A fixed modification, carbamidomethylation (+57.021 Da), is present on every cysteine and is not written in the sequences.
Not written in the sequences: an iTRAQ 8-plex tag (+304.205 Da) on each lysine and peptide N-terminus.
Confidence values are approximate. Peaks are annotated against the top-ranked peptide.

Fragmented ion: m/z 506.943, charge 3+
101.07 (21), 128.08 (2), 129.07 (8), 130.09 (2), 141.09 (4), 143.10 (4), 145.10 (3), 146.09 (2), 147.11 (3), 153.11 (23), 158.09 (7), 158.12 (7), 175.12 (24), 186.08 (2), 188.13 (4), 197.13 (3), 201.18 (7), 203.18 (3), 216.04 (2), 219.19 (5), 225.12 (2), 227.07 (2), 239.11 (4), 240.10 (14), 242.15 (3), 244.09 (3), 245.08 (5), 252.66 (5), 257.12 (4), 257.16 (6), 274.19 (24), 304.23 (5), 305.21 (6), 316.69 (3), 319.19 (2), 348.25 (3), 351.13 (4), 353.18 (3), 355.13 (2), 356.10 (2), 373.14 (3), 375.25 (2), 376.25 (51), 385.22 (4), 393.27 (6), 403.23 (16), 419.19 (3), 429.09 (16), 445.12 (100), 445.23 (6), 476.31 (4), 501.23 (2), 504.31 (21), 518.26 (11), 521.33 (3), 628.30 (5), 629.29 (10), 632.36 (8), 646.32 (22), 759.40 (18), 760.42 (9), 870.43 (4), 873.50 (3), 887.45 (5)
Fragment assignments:
- 101.07: imm Q
- 158.09: y1-NH3+
- 175.12: y1+
- 227.07: int. DE-H2O
- 242.15: int. QL
- 244.09: int. QD
- 245.08: int. DE
- 257.12: int. QQ
- 257.16: y2-NH3+
- 274.19: y2+
- 305.21: cleaved tag
- 348.25: a1+
- 355.13: int. QDE-H2O
- 373.14: int. QDE
- 376.25: b1+
- 385.22: y3-H2O+
- 403.23: y3+
- 476.31: a2+
- 501.23: y4-NH3+
- 504.31: b2+
- 518.26: y4+
- 628.30: y5-H2O+
- 629.29: y5-NH3+
- 632.36: b3+
- 646.32: y5+
- 759.40: y6+
- 760.42: b4+
- 870.43: y7-NH3+
- 873.50: b5+
- 887.45: y7+
Best candidate: AQQQLQDEVR - almost certain, 99%
PTMs: only the fixed ones
Chemical formula: C56[13C]7H107N20[15N]O22
Calculated mass: 1517.8105 Da
Intensity explained: 54%
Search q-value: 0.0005
Order taken from the database: none

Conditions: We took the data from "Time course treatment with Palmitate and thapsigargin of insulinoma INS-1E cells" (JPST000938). Material from Rattus rattus was analysed. Conditions of this sample: material: INS-1E insulinoma cells; strain: INS-1E. Proteins were cut into peptides with trypsin. Setup: LTQ Orbitrap Velos, HCD.